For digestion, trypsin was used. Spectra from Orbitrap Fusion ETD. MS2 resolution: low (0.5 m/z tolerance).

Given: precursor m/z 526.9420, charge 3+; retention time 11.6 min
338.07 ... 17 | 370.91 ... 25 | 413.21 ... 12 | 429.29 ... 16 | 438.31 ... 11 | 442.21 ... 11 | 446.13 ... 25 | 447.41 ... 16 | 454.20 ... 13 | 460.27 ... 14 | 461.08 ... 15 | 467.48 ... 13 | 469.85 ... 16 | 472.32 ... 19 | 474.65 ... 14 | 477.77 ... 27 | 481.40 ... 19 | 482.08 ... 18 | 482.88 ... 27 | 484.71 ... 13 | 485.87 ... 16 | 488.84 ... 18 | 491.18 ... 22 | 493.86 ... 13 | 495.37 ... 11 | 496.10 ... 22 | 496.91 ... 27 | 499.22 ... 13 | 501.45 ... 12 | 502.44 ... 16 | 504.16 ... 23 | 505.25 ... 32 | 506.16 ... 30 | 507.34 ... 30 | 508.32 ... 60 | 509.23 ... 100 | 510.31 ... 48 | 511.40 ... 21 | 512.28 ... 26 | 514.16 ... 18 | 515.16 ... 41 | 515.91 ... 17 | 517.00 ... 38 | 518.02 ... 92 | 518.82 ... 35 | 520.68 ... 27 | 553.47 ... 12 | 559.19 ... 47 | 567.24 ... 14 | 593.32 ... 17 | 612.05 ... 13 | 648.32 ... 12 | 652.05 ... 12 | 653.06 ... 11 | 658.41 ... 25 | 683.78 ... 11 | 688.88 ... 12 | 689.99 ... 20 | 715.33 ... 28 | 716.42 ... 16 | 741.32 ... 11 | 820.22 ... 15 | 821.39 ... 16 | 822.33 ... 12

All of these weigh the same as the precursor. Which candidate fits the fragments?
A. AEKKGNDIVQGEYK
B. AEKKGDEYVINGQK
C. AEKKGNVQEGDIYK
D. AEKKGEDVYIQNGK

B, AEKKGDEYVINGQK.

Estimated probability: 0.99
Explained peaks:
- y4, 446.13
- b5, 514.16
- y5, 559.19
- b10++, 567.24
- y6, 658.41
- y12++, 689.99
- y7, 821.39